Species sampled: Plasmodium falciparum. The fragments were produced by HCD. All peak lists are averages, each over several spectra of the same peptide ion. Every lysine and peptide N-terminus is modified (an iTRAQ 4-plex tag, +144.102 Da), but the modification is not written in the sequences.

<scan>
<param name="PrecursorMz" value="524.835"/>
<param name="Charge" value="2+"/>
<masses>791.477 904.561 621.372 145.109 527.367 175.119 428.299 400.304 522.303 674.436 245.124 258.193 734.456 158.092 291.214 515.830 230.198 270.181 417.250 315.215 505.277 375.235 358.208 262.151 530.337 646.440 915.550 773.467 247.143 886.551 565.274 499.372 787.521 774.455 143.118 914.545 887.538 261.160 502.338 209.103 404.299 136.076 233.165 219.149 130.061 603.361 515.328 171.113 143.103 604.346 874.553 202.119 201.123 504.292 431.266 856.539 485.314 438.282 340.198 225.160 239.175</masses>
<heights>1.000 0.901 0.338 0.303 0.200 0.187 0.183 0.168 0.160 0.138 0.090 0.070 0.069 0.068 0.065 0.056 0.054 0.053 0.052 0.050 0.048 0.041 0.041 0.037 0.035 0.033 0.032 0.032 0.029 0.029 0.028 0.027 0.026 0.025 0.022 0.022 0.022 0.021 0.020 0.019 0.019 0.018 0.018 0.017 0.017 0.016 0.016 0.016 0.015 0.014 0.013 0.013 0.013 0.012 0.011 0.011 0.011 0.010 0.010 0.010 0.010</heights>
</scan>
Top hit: IGIVFLSR
Conf.: near certain
Lower-ranked matches: n/a
PTMs: only the fixed ones
Formula: C47[13C]3H85N12[15N]O11
Share of listed intensity explained: 74%
Cleavages seen: 7 of 7
Order not fixed by the main ion series: none
Fragment ions: 143.118 = internal GI-CO, 145.109 = whole tag, 158.092 = y1-NH3, 171.113 = internal GI, 175.119 = y1, 201.123 = internal LS, 219.149 = internal VF-CO, 230.198 = a1, 233.165 = internal FL-CO, 245.124 = y2-NH3, 247.143 = internal VF, 258.193 = b1, 261.160 = internal FL, 262.151 = y2, 270.181 = internal GIV, 315.215 = b2, 358.208 = y3-NH3, 375.235 = y3, 400.304 = a3, 417.250 = internal GIVF, 428.299 = b3, 499.372 = a4, 504.292 = y4-H2O, 505.277 = y4-NH3, 515.830 = precursor-H2O++, 522.303 = y4, 527.367 = b4, 603.361 = y5-H2O, 604.346 = y5-NH3, 621.372 = y5, 646.440 = a5, 674.436 = b5, 734.456 = y6, 773.467 = y7-H2O, 774.455 = y7-NH3, 787.521 = b6, 791.477 = y7, 856.539 = b7-H2O, 874.553 = b7